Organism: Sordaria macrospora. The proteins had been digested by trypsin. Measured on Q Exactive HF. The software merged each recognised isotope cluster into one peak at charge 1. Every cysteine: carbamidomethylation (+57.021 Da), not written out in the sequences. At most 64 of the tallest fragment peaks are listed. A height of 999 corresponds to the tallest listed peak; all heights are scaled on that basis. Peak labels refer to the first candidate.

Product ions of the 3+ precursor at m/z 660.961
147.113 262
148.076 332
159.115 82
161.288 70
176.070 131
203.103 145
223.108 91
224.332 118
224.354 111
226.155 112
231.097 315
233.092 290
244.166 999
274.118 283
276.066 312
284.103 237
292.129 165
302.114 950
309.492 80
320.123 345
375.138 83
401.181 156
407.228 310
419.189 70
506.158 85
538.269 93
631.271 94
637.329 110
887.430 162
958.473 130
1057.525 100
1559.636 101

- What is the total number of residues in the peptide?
  Residues: 17.

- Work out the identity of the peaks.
  147.113 (y1+ +K), 244.166 (y2+ +P), 407.228 (y3+ +Y), 538.269 (y4+ +M), 637.329 (y5+ +V), 887.430 (y7+ +SY), 958.473 (y8+ +A), 1057.525 (y9+ +V), 176.070 (b1+ +[Formyl]-F), 233.092 (b2+ +G), 320.123 (b3+ +S), 419.189 (b4+ +V), 226.155 (y2-H2O+), 302.114 (b3-H2O+), 401.181 (b4-H2O+), 631.271 (b6-H2O+), 148.076 (a1+), 292.129 (a3+), 203.103 (internal TE-CO), 231.097 (internal TE), 276.066 (internal CD)

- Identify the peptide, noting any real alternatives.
  [Formyl]-FGSVTECDVASYVMYPK
ID confidence: high
Also possible: none found

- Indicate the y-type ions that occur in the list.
  y1, y2, y3, y4, y5, y7, y8 and y9.

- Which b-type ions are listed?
  b1, b2, b3 and b4.

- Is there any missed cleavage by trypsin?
  None present.

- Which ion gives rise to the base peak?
  The peak at m/z 244.166 is assigned to y2+, which represents the last 2 residues (PK), charge 1+.